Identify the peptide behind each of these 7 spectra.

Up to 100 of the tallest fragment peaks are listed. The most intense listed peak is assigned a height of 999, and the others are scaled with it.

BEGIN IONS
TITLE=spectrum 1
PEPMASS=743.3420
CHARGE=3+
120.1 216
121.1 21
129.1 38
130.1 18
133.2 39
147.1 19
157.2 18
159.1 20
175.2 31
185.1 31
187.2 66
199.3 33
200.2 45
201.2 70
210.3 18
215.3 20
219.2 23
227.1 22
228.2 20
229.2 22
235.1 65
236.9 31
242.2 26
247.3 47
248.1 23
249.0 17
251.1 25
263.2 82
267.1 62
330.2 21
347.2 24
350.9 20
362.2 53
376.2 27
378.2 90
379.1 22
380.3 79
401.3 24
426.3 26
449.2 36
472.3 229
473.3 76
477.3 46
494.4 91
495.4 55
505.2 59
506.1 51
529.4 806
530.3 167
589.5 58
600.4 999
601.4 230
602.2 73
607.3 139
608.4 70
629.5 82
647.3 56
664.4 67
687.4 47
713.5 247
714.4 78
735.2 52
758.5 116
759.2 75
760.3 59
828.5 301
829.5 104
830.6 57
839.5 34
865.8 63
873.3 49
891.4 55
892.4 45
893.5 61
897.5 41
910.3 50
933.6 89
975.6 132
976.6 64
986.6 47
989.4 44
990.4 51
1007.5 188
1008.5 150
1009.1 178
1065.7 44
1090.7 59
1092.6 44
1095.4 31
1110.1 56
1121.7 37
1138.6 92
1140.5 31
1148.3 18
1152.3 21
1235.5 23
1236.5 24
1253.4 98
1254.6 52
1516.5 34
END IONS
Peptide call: EHINLGC[+125.0477]DMDFDIAGPSIR
Estimated probability: 0.90
Fragment matches:
* 120.1 = immonium F
* 157.2 = y1-H2O+
* 175.2 = y1+
* 267.1 = b2+
* 362.2 = b3-H2O+
* 380.3 = b3+
* 472.3 = y4+
* 473.3 = y4+ isotope
* 477.3 = b4-NH3+
* 494.4 = b4+
* 529.4 = y5+
* 530.3 = y5+ isotope
* 589.5 = b5-H2O+
* 600.4 = y6+
* 601.4 = y6+ isotope
* 607.3 = b5+
* 608.4 = b5+ isotope
* 664.4 = b6+
* 713.5 = y7+
* 714.4 = y7+ isotope
* 758.5 = b12++
* 828.5 = y8+
* 829.5 = y8+ isotope
* 975.6 = y9+
* 976.6 = y9+ isotope
* 1007.5 = b8+
* 1008.5 = b8+ isotope
* 1090.7 = y10+
* 1138.6 = b9+
* 1235.5 = b10-H2O+
* 1236.5 = b10-NH3+
* 1253.4 = b10+
* 1254.6 = b10+ isotope

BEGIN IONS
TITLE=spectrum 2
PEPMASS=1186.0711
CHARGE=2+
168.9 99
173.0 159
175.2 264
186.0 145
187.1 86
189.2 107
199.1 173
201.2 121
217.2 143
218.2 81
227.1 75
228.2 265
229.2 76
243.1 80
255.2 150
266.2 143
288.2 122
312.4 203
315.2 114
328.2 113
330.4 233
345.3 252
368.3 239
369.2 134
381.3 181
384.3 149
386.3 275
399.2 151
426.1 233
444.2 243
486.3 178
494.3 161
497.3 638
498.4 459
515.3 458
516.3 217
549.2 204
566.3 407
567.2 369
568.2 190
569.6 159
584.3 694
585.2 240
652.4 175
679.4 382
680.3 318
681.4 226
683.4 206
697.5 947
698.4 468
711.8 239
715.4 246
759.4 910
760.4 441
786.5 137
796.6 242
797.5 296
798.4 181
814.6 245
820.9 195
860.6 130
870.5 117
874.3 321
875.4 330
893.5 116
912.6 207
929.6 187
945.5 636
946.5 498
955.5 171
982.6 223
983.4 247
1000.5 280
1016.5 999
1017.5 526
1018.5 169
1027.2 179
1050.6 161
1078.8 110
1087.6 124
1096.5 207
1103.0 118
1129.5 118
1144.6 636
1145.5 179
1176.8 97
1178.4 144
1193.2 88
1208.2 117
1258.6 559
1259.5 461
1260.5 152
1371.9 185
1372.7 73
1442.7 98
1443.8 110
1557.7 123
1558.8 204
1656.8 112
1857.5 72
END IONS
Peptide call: ESLNASIVDAINQAADC[+125.0477]WGIR
Estimated probability: 0.90
Fragment matches:
* 175.2 = y1+
* 189.2 = a2+
* 199.1 = b2-H2O+
* 217.2 = b2+
* 288.2 = y2+
* 328.2 = y3-NH3+
* 345.3 = y3+
* 444.2 = b4+
* 497.3 = b5-H2O+
* 515.3 = b5+
* 584.3 = b6-H2O+
* 697.5 = b7-H2O+
* 698.4 = b7-H2O+ isotope
* 715.4 = b7+
* 759.4 = y5+
* 760.4 = y5+ isotope
* 786.5 = a8+
* 797.5 = b8-NH3+
* 798.4 = b8-NH3+ isotope
* 814.6 = b8+
* 874.3 = y6+
* 929.6 = b9+
* 945.5 = y7+
* 982.6 = b10-H2O+
* 983.4 = b10-NH3+
* 1000.5 = b10+
* 1016.5 = y8+
* 1017.5 = y8+ isotope
* 1096.5 = b11-NH3+
* 1144.6 = y9+
* 1145.5 = y9+ isotope
* 1258.6 = y10+
* 1259.5 = y10+ isotope
* 1442.7 = y12+
* 1443.8 = y12+ isotope
* 1557.7 = y13+
* 1656.8 = y14+

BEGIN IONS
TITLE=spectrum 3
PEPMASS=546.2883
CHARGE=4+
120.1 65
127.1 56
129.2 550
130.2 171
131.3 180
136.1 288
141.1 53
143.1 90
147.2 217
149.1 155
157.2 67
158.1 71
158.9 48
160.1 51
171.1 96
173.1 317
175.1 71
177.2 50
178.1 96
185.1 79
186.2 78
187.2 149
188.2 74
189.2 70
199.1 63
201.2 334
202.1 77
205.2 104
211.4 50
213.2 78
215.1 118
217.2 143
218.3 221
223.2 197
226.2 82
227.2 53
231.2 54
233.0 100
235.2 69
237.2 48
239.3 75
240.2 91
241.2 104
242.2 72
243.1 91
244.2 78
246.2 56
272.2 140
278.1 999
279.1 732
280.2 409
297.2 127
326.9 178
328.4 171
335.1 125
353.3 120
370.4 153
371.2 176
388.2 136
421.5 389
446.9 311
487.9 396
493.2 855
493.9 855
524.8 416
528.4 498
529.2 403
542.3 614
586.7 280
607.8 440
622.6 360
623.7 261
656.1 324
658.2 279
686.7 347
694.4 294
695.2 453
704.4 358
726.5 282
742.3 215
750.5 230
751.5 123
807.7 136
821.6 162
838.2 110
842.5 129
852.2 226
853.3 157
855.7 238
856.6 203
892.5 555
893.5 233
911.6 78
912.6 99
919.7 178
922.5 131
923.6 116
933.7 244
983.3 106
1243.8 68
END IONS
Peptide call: TDKQPLQKPSHC[+125.0477]TIYVAK
Estimated probability: 0.90
Fragment matches:
* 129.2 = y1-H2O+
* 136.1 = immonium Y
* 147.2 = y1+
* 173.1 = b3++
* 199.1 = b2-H2O+
* 217.2 = b2+
* 218.3 = y2+
* 237.2 = b4++
* 297.2 = y5++
* 622.6 = y10++
* 656.1 = y16+++ or b16+++
* 686.7 = y11++
* 694.4 = y6+
* 750.5 = y12++
* 852.2 = b14++
* 855.7 = y14++
* 919.7 = y15++
* 922.5 = y7+
* 933.7 = b15++
* 983.3 = b16++

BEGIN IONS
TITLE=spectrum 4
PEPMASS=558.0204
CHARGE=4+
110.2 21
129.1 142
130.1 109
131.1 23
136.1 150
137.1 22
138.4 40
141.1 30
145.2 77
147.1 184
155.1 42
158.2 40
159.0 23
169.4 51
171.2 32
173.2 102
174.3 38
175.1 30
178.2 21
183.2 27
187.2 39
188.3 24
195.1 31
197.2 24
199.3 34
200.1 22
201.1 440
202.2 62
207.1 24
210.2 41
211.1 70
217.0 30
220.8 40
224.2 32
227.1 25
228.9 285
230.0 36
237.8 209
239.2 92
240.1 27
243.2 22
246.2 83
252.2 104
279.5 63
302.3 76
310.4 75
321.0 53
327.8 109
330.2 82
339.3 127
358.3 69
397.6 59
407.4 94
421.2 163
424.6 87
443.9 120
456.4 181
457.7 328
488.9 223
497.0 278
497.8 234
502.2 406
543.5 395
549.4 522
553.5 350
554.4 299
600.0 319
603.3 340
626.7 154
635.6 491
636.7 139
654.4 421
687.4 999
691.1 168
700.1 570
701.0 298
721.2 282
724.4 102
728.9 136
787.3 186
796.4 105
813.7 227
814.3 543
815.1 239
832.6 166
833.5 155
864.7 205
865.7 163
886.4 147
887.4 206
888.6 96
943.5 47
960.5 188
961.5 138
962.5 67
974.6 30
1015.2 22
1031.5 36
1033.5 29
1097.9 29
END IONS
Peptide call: HNSYTC[+125.0477]EATHKTSTSPIVK
Estimated probability: 0.90
Fragment matches:
* 129.1 = y1-H2O+
* 136.1 = immonium Y
* 147.1 = y1+
* 224.2 = a2+
* 228.9 = y4++
* 246.2 = y2+
* 252.2 = b2+
* 339.3 = b3+
* 456.4 = y4+
* 502.2 = b4+
* 543.5 = y5+
* 549.4 = y10++
* 553.5 = prec-H2O++++
* 600.0 = y11++
* 603.3 = b5+
* 635.6 = y12++ or b10++
* 700.1 = y13++
* 814.3 = y14++ or b6-NH3+
* 832.6 = y8+
* 864.7 = y15++
* 887.4 = b15++
* 960.5 = y9+ or b7+
* 1031.5 = b8+

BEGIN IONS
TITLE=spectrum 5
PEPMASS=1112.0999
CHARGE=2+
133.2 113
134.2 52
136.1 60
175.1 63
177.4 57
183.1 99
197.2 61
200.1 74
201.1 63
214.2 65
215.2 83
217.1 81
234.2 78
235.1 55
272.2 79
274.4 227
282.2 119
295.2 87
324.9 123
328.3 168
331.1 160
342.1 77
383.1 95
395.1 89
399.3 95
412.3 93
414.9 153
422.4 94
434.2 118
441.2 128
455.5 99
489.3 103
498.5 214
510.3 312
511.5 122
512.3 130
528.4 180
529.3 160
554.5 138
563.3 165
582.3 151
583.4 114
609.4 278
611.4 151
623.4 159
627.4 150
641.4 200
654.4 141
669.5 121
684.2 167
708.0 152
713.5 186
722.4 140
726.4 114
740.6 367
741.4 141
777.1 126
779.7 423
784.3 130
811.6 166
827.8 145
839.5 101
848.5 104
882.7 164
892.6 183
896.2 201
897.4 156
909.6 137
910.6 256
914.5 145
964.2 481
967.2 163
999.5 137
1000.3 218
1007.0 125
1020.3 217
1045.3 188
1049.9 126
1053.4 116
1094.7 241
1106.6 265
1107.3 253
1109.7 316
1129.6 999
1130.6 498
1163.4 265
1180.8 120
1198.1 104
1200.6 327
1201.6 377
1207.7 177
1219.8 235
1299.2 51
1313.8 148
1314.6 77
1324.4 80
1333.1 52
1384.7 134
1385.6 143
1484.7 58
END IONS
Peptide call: LSVLDLVVALAPC[+125.0477]ADEAAISK
Estimated probability: 0.90
Fragment matches:
* 183.1 = b2-H2O+
* 217.1 = y2-NH3+
* 234.2 = y2+
* 272.2 = a3+
* 282.2 = b3-H2O+
* 489.3 = y5+
* 510.3 = b5-H2O+
* 528.4 = b5+
* 623.4 = b6-H2O+
* 641.4 = b6+
* 722.4 = b7-H2O+
* 740.6 = b7+
* 811.6 = a8+
* 839.5 = b8+
* 848.5 = y16++
* 882.7 = a9+
* 892.6 = b9-H2O+
* 910.6 = b9+
* 1094.7 = b11+
* 1129.6 = y10+
* 1130.6 = y10+ isotope
* 1200.6 = y11+
* 1313.8 = y12+
* 1314.6 = y12+ isotope
* 1384.7 = y13+
* 1385.6 = y13+ isotope

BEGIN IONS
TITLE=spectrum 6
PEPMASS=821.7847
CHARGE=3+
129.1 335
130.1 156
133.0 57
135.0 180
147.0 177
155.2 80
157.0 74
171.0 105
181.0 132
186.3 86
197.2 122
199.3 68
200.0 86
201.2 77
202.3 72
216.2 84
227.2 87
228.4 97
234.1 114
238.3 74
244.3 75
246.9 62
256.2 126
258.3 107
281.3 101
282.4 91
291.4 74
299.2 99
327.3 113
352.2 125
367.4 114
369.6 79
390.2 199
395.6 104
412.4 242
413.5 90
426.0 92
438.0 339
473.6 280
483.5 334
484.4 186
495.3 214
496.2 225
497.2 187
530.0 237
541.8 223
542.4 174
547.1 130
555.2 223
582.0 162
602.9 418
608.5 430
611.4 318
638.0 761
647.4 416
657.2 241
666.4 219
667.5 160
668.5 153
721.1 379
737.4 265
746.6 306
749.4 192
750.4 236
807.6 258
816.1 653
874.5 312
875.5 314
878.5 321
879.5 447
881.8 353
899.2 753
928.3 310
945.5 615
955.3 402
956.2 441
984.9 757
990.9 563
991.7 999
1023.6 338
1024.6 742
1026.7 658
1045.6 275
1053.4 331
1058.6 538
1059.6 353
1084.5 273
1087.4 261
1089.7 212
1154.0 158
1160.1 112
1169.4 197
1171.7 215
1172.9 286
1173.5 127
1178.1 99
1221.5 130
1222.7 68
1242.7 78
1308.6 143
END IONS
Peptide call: KGLIAAIC[+125.0477]AGPTALLAHEIGFGSK
Estimated probability: 0.90
Fragment matches:
* 129.1 = y1-H2O+
* 147.0 = y1+
* 186.3 = b2+
* 216.2 = y2-H2O+
* 234.1 = y2+
* 281.3 = b3-H2O+
* 291.4 = y3+
* 299.2 = b3+
* 369.6 = y7++
* 412.4 = b4+
* 413.5 = b4+ isotope
* 438.0 = y8++ or y4+
* 483.5 = b5+
* 495.3 = y5+
* 530.0 = y10++
* 608.5 = y6+
* 611.4 = b12++
* 721.1 = y14++
* 737.4 = y7+
* 749.4 = y15++
* 816.1 = prec-H2O+++
* 874.5 = y8+
* 899.2 = y17++
* 945.5 = y9+
* 984.9 = b19++
* 990.9 = y19++
* 1023.6 = b10+
* 1026.7 = y20++
* 1058.6 = y10+
* 1059.6 = y10+ isotope
* 1087.4 = b21++
* 1171.7 = y11+
* 1242.7 = y12+

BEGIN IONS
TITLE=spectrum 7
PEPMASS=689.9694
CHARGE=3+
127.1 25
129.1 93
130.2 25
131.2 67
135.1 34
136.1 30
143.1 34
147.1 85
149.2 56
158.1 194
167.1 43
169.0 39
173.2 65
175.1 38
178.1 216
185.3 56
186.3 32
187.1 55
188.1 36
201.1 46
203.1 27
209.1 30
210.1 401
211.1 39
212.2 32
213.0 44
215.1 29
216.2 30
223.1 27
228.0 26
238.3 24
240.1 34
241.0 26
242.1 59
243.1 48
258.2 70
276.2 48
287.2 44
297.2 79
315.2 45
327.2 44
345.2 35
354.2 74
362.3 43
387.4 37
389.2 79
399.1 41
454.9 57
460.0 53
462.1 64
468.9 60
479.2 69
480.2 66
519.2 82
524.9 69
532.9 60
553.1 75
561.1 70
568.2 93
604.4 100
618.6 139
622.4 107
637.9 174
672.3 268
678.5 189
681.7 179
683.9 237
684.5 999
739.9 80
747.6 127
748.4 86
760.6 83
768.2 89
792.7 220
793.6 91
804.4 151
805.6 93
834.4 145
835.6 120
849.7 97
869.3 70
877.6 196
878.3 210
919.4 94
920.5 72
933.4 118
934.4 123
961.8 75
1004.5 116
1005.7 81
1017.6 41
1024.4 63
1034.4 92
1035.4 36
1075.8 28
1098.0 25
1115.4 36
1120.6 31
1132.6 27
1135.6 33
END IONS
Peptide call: [-17.0265]-QLHQSC[+125.0477]QTDDGEDDLKK
Estimated probability: 0.90
Fragment matches:
* 129.1 = y1-H2O+
* 147.1 = y1+
* 362.3 = b3+
* 568.2 = y10++
* 618.6 = y5+
* 747.6 = y6+
* 804.4 = y7+
* 805.6 = y7+ isotope
* 919.4 = y8+
* 933.4 = b7+
* 1034.4 = b8+ or y9+
* 1135.6 = y10+

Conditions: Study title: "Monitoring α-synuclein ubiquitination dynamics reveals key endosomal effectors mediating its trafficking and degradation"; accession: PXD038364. The sample was taken from Homo sapiens. Proteolysis was carried out with trypsin. Expect fragment mass errors of up to 0.5 m/z.